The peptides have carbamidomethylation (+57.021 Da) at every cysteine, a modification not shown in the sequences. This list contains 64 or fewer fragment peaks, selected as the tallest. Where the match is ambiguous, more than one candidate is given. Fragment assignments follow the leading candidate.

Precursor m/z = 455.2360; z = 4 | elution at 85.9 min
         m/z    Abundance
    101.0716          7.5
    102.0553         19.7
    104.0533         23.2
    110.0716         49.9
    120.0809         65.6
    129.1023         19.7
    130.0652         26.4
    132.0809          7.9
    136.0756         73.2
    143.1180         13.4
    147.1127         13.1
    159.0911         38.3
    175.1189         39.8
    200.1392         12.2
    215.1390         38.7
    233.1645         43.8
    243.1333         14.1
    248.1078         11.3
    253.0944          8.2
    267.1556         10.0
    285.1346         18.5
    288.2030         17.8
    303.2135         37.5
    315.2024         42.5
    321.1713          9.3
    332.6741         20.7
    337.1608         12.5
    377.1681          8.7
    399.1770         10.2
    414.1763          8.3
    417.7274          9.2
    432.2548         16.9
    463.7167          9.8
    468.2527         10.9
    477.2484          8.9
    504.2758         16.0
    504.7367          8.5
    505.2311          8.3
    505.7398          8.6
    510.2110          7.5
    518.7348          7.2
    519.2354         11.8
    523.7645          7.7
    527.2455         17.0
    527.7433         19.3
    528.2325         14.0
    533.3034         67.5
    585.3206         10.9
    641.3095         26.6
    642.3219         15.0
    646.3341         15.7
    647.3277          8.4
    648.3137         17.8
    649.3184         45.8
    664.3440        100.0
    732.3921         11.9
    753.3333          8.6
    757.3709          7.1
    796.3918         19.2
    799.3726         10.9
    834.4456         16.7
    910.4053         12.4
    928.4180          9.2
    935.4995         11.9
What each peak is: y1+ = 175.12, y2+ = 303.21, y3+ = 432.25, y4+ = 533.30, y4++ = 267.16, y5+ = 664.34, y5++ = 332.67, y7+ = 834.45, y7++ = 417.73, y8+ = 935.50, y8++ = 468.25, y11++ = 646.33, b2+ = 243.13, b5+ = 641.31, y9-H2O++ = 523.76, a2+ = 215.14, int FH = 285.13, int FHN = 399.18, int EFH = 414.18, imm(E) = 102.06, imm(M) = 104.05, imm(H) = 110.07, imm(F) = 120.08
Likeliest peptide: LEFHNIETGIMTEKR, probability 99%
Molecular formula: C79H128N22O25S
Calculated mass: 1816.9142 Da
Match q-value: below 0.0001

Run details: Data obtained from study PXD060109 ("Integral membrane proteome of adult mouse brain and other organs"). Organism: Mus musculus. Recorded for this sample: genotype: wild type; material: forebrain; extract: integral membrane fraction (carbonate-extracted); time: adult. Enzyme used for proteolysis: trypsin.